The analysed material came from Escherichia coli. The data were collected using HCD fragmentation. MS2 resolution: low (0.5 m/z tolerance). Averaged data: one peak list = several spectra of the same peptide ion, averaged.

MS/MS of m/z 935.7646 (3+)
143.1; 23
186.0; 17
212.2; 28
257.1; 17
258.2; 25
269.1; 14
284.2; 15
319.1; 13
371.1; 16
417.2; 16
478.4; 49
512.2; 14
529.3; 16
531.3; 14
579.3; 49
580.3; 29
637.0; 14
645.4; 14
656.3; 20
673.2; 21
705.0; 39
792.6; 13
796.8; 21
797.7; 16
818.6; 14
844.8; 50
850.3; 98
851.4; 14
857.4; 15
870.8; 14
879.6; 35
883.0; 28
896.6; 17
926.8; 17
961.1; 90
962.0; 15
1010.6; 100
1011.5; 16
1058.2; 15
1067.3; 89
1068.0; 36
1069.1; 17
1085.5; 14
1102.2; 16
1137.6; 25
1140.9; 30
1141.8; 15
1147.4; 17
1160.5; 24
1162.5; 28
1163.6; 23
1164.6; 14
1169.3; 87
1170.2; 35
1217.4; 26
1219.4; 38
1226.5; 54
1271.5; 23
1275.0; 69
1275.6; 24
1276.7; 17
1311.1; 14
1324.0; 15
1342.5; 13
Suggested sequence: AANPN[Deamidated]GFLVYFSDHGEEVYDTPPHK (0.98)
PTMs: deamidation on N5
Protein: Phosphoethanolamine transferase EptC (eptC, P0CB39)
Position in protein: 449-473
Species: Escherichia coli
Order not fixed by the main ion series: F11-D13, G15-E16, E17-V18, Y19-D20, H24-K25
Matched peaks:
143.1; 23 = b2
186.0; 17 = ?
212.2; 28 = ?
257.1; 17 = b3
258.2; 25 = ?
269.1; 14 = ?
284.2; 15 = y2
319.1; 13 = ?
371.1; 16 = ?
417.2; 16 = ?
478.4; 49 = y4
512.2; 14 = ?
529.3; 16 = ?
531.3; 14 = ?
579.3; 49 = y5
580.3; 29 = ?
637.0; 14 = ?
645.4; 14 = ?
656.3; 20 = b7-NH3
673.2; 21 = b7
705.0; 39 = y12²⁺
792.6; 13 = ?
796.8; 21 = b15²⁺ or y14-H2O²⁺
797.7; 16 = ?
818.6; 14 = ?
844.8; 50 = ?
850.3; 98 = ?
851.4; 14 = ?
857.4; 15 = y7
870.8; 14 = ?
879.6; 35 = y15²⁺
883.0; 28 = ?
896.6; 17 = ?
926.8; 17 = ?
961.1; 90 = y16²⁺
962.0; 15 = ?
1010.6; 100 = y17²⁺
1011.5; 16 = ?
1058.2; 15 = y18-H2O²⁺
1067.3; 89 = y18²⁺
1068.0; 36 = ?
1069.1; 17 = ?
1085.5; 14 = y9
1102.2; 16 = ?
1137.6; 25 = ?
1140.9; 30 = y19²⁺
1141.8; 15 = ?
1147.4; 17 = ?
1160.5; 24 = ?
1162.5; 28 = ?
1163.6; 23 = ?
1164.6; 14 = ?
1169.3; 87 = y20²⁺
1170.2; 35 = ?
1217.4; 26 = ?
1219.4; 38 = ?
1226.5; 54 = y21²⁺
1271.5; 23 = y11
1275.0; 69 = y22²⁺
1275.6; 24 = ?
1276.7; 17 = ?
1311.1; 14 = ?
1324.0; 15 = ?
1342.5; 13 = ?